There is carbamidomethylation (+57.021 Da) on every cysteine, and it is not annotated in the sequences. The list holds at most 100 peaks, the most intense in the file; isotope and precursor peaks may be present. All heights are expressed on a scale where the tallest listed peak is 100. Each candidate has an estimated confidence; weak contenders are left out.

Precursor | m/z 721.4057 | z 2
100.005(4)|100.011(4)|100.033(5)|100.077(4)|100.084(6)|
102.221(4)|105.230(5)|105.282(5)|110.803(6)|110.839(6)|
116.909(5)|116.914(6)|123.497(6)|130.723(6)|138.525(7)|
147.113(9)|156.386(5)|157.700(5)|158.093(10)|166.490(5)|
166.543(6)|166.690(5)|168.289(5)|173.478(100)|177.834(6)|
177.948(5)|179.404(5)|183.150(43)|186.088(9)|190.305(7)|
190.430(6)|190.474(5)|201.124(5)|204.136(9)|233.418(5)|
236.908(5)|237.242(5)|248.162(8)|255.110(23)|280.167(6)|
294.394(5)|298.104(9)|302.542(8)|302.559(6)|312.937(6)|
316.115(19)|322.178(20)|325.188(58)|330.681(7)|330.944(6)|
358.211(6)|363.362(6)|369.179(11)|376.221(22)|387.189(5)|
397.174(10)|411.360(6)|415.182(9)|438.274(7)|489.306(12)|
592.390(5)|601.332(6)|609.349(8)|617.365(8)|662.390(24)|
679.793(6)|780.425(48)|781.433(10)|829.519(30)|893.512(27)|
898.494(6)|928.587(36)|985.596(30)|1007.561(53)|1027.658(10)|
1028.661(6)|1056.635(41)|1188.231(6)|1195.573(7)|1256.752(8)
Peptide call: (-17.03)-QLPINLYQIQTK
Match confidence: confident
PTMs: cyclisation to pyroglutamate on the N-terminus | Formula: C67H108N16O19 | Monoisotopic mass: 1440.7977 Da | Bonds covered: 10 of 11 | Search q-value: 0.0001 | Source protein: Proline--tRNA ligase (proS, Q72CD8) | Protein's organism: Nitratidesulfovibrio vulgaris | Stretches of unproven order: Q1-L2
Annotated peaks:
147.113,y1
248.162,y2
376.221,y3
489.306,y4
617.365,y5
780.425,y6
893.512,y7
1007.561,y8
609.349,y10++
322.178,b3
662.390,b6
358.211,y3-H2O
325.188,int. PIN
438.274,int. LPIN
781.433,y6 M+1

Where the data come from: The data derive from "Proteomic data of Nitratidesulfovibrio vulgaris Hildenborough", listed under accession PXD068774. The sample was taken from Nitratidesulfovibrio vulgaris str. Hildenborough. Peptides were produced with trypsin as the protease. The instrument was Orbitrap Fusion, and the fragmentation method was HCD.